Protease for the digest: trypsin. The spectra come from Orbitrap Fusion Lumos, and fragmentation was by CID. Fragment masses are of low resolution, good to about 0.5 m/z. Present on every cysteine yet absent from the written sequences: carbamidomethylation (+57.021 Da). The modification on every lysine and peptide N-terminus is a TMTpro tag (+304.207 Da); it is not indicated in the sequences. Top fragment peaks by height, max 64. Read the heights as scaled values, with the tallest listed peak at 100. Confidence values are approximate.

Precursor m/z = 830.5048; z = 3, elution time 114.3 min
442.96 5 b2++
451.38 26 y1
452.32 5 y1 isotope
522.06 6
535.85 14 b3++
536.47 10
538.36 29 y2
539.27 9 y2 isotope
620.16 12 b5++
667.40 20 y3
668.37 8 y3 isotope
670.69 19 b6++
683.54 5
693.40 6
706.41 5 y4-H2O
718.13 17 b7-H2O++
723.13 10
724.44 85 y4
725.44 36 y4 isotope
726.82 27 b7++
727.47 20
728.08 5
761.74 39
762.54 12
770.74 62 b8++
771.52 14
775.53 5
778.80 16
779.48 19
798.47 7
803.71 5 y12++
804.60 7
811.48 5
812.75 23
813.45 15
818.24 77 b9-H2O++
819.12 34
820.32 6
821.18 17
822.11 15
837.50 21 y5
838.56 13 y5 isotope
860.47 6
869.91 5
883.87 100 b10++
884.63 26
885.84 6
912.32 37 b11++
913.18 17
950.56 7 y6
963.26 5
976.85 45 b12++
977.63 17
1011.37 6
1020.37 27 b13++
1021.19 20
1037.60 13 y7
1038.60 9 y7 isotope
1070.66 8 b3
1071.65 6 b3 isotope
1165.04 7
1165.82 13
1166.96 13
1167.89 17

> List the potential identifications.
KFWPATLSILGESK, secure, 99%

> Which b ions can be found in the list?
b2, b3, b5, b6, b7, b8, b10, b11, b12 and b13.

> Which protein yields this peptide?
Alsin (Als2, P0C5Y8), residues 1522 to 1535.

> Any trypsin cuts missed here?
Yes: after K1 (1 in all).

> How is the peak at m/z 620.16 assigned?
m/z 620.16: b5++, the first 5 residues (KFWPA), charge 2+.